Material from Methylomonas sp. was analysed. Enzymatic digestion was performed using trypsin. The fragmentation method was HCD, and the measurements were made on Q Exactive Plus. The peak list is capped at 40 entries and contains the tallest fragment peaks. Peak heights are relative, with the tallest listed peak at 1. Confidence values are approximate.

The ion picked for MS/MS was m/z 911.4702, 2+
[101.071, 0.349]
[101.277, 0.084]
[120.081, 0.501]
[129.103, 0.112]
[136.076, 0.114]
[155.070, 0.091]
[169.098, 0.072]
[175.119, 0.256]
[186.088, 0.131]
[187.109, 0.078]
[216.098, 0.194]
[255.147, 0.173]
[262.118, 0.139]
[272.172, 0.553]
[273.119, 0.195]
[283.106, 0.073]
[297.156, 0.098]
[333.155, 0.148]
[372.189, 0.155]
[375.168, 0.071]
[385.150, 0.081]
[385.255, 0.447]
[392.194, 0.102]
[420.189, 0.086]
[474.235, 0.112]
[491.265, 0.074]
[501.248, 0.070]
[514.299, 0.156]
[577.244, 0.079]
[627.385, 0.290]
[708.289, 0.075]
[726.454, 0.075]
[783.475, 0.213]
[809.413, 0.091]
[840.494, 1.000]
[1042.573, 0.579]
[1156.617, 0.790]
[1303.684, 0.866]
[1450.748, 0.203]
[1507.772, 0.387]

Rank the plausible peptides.
* VSQGFFNMAGGVLELPR (99%)

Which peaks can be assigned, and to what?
{"y1": 175.119, "y2": 272.172, "y3": 385.255, "y4": 514.299, "y5": 627.385, "y6": 726.454, "y7": 783.475, "y8": 840.494, "y10": 1042.573, "y11": 1156.617, "y12": 1303.684, "y13": 1450.748, "y14": 1507.772, "b2": 187.109, "b4": 372.189, "y2-NH3": 255.147, "y15-H2O++": 809.413, "b2-H2O": 169.098, "b3-H2O": 297.156, "b5-H2O": 501.248, "int QG": 186.088, "int SQ": 216.098, "int FN": 262.118, "int SQG": 273.119, "int QGF": 333.155, "int SQGF": 420.189, "imm Q": 101.071, "imm F": 120.081}

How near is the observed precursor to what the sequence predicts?
Since the calculated m/z is 911.4694, the error works out to +0.8 ppm.